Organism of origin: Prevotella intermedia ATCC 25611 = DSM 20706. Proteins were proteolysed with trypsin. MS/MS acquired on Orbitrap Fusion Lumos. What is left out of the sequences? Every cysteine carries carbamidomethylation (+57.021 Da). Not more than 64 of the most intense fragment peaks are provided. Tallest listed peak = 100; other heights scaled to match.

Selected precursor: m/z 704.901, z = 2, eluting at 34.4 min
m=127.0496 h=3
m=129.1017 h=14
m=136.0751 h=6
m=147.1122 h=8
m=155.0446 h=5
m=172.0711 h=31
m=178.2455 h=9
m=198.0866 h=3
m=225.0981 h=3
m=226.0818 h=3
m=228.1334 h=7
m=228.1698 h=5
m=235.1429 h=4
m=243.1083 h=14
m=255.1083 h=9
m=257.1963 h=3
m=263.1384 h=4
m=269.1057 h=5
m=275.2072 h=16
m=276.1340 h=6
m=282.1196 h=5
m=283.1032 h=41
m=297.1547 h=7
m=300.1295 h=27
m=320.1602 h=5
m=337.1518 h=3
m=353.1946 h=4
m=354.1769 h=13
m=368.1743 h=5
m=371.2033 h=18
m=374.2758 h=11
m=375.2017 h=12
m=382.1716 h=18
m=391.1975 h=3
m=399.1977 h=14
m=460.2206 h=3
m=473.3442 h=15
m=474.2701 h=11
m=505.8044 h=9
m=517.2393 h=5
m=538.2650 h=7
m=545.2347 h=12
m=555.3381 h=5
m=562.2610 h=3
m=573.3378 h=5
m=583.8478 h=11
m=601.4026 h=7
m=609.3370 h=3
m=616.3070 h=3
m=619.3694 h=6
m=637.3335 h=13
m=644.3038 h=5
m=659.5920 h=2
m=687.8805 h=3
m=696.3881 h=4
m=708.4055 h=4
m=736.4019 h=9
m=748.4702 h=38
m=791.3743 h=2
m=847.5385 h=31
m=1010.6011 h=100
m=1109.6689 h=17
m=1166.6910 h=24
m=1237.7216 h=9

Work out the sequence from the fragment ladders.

The neutral mass of the precursor (m/z 704.901, 2+) is 1407.787 Da.

y series, C-terminal residue first, counted from water plus a proton (19.018):
y1 147.1122: +128.0944 = K
y2 275.2072: +128.0950 = K
y3 374.2758: +99.0686 = V
y4 473.3442: +99.0684 = V
y5 601.4026: +128.0584 = Q
y6 748.4702: +147.0676 = F
y7 847.5385: +99.0683 = V
y8 1010.6011: +163.0626 = Y
y9 1109.6689: +99.0678 = V
y10 1166.6910: +57.0221 = G
y11 1237.7216: +71.0306 = A
Remaining mass between the last y ion and MH+: 171.07 = a gap that fits G + N (order open)

b series | from N-terminus | start H+ (1.007):
b2 172.0711: +171.0638 = a gap that fits G + N (order open)
b3 243.1083: +71.0372 = A
b4 300.1295: +57.0212 = G
b5 399.1977: +99.0682 = V
b6 562.2610: +163.0633 = Y

Reading, N- to C-terminus: {171.0638}AGVYVFQVVKK (unresolved stretches are given as masses).

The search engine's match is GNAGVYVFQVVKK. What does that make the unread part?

171.0638 = GN (calculated 171.064)
Calculated mass 1407.787 Da; observed 1407.787 Da.

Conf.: 0.98
Fragment ions: 129.1017: y(1)-H2O; 136.0751: immonium Y; 147.1122: y(1); 155.0446: b(2)-NH3; 172.0711: b(2); 225.0981: b(3)-H2O; 226.0818: b(3)-NH3; 228.1334: QV internal; 228.1698: VK internal; 235.1429: VY-CO internal; 243.1083: b(3); 257.1963: y(2)-H2O; 263.1384: VY internal; 275.2072: y(2); 276.1340: FQ internal; 282.1196: b(4)-H2O; 283.1032: b(4)-NH3; 300.1295: b(4); 320.1602: GVY internal; 371.2033: a(5); 374.2758: y(3); 375.2017: VFQ internal; 382.1716: b(5)-NH3; 391.1975: AGVY internal; 399.1977: b(5); 473.3442: y(4); 474.2701: VFQV internal; 505.8044: y(8)²⁺; 538.2650: YVFQ internal; 545.2347: b(6)-NH3; 555.3381: y(9)²⁺; 562.2610: b(6); 583.8478: y(10)²⁺; 601.4026: y(5); 619.3694: y(11)²⁺; 644.3038: b(7)-NH3; 696.3881: parent-NH3²⁺; 748.4702: y(6); 791.3743: b(8)-NH3; 847.5385: y(7); 1010.6011: y(8); 1109.6689: y(9); 1166.6910: y(10); 1237.7216: y(11)